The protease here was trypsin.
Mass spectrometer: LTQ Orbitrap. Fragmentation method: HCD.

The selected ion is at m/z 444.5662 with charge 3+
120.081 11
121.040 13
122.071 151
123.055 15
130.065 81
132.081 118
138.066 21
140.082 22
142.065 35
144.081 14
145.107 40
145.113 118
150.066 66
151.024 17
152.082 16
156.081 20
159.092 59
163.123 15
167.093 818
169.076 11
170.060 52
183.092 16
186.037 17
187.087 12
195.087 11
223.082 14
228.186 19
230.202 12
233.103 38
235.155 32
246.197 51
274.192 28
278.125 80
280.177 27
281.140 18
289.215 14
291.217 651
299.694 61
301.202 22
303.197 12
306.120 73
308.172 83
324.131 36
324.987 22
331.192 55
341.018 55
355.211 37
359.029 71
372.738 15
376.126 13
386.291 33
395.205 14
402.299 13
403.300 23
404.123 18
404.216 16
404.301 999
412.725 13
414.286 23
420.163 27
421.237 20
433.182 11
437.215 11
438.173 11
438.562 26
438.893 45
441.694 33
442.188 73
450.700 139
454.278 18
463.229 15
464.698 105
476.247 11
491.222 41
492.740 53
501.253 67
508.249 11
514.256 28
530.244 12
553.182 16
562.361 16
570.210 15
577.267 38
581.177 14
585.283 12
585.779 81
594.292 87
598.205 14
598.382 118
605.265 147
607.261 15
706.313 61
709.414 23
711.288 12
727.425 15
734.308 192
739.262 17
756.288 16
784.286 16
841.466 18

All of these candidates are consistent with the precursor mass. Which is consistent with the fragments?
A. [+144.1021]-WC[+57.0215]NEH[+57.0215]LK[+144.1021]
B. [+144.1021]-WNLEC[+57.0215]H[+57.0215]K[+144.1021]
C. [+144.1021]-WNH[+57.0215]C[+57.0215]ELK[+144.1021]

Which one? A, [+144.1021]-WC[+57.0215]NEH[+57.0215]LK[+144.1021].

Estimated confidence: probable
Fragment ions: 159.092 imm(W), 274.192 y(1)-NH3, 280.177 H[+57.0215]L-CO internal, 291.217 y(1), 299.694 y(3) 2+, 303.197 a(1), 306.120 EH[+57.0215]-H2O internal, 308.172 H[+57.0215]L internal, 324.131 EH[+57.0215] internal, 331.192 b(1), 355.211 y(4)-H2O 2+, 386.291 y(2)-H2O, 404.123 C[+57.0215]NE internal, 404.301 y(2), 412.725 y(5)-NH3 2+, 420.163 NEH[+57.0215]-H2O internal, 421.237 y(5) 2+, 437.215 EH[+57.0215]L internal, 438.173 NEH[+57.0215] internal, 438.562 p-H2O 3+, 438.893 p-NH3 3+, 463.229 a(2), 464.698 b(5) 2+, 491.222 b(2), 492.740 y(6)-NH3 2+, 501.253 y(6) 2+, 577.267 a(3), 598.205 C[+57.0215]NEH[+57.0215] internal, 598.382 y(3), 605.265 b(3), 706.313 a(4), 709.414 y(4)-H2O, 727.425 y(4), 734.308 b(4), 841.466 y(5)